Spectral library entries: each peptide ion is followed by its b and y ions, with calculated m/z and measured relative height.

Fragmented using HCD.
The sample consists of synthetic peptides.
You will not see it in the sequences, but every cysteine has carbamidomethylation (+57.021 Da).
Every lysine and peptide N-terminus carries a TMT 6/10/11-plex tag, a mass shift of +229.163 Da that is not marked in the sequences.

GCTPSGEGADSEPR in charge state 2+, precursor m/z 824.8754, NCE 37
1377.579 ... 21 b(12); 1362.559 ... 3 y(13);
1248.536 ... 5 b(11); 1202.528 ... 5 y(12);
1161.504 ... 34 b(10); 1101.481 ... 25 y(11);
1046.477 ... 5 b(9); 1004.428 ... 4 y(10);
975.440 ... 6 b(8); 918.419 ... 16 b(7);
917.396 ... 5 y(9); 860.374 ... 2 y(8);
789.376 ... 6 b(6); 732.355 ... 11 b(5);
731.332 ... 15 y(7); 674.310 ... 1 y(6);
603.273 ... 3 y(5); 548.270 ... 30 b(3);
488.246 ... 67 y(4); 447.222 ... 18 b(2);
401.214 ... 2 y(3); 366.170 ... 2 y(7)++;
287.192 ... 8 b(1); 272.172 ... 100 y(2);
175.119 ... 12 y(1)

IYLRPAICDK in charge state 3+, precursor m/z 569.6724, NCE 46
932.507 ... 23 y(6); 872.556 ... 3 b(5);
835.455 ... 12 y(5); 764.417 ... 16 y(4);
666.371 ... 7 b(9)++; 651.333 ... 45 y(3);
619.402 ... 32 b(3); 601.350 ... 8 y(8)++;
506.318 ... 100 b(2); 491.303 ... 23 y(2);
472.300 ... 4 b(6)++; 436.781 ... 2 b(5)++;
388.255 ... 6 b(4)++; 376.276 ... 78 y(1);
343.254 ... 85 b(1)

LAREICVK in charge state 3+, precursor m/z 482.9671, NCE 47
1071.618 ... 1 b(7); 877.501 ... 4 y(5);
812.519 ... 3 b(5); 748.459 ... 7 y(4);
699.435 ... 3 b(4); 635.375 ... 35 y(3);
570.393 ... 3 b(3); 552.823 ... 4 y(7)++;
486.779 ... 8 b(6)++; 475.344 ... 44 y(2);
414.291 ... 44 b(2); 406.763 ... 5 b(5)++;
376.276 ... 100 y(1); 350.221 ... 15 b(4)++;
343.254 ... 64 b(1); 285.700 ... 27 b(3)++

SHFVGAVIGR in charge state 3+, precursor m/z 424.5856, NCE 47
757.419 ... 1 b(5); 671.420 ... 6 y(7);
601.330 ... 5 b(3); 572.352 ... 26 y(6);
515.330 ... 4 y(5); 454.261 ... 100 b(2);
444.293 ... 6 y(4); 379.213 ... 1 b(5)++;
345.224 ... 13 y(3); 317.202 ... 95 b(1);
301.168 ... 3 b(3)++; 232.140 ... 12 y(2);
227.634 ... 12 b(2)++; 175.119 ... 31 y(1)

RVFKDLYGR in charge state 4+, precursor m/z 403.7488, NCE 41
719.435 ... 13 b(8)++; 632.408 ... 34 b(3);
623.315 ... 44 y(5); 613.858 ... 9 y(8)++;
564.324 ... 10 y(7)++; 552.850 ... 11 b(5)++;
508.288 ... 100 y(4); 495.337 ... 4 b(4)++;
490.790 ... 12 y(6)++; 406.597 ... 3 b(6)+++;
395.204 ... 79 y(3); 386.271 ... 16 b(1);
368.903 ... 92 b(5)+++; 330.560 ... 6 b(4)+++;
316.708 ... 3 b(3)++; 243.174 ... 3 b(2)++;
232.140 ... 49 y(2); 198.106 ... 2 y(3)++;
193.639 ... 39 b(1)++; 175.119 ... 77 y(1)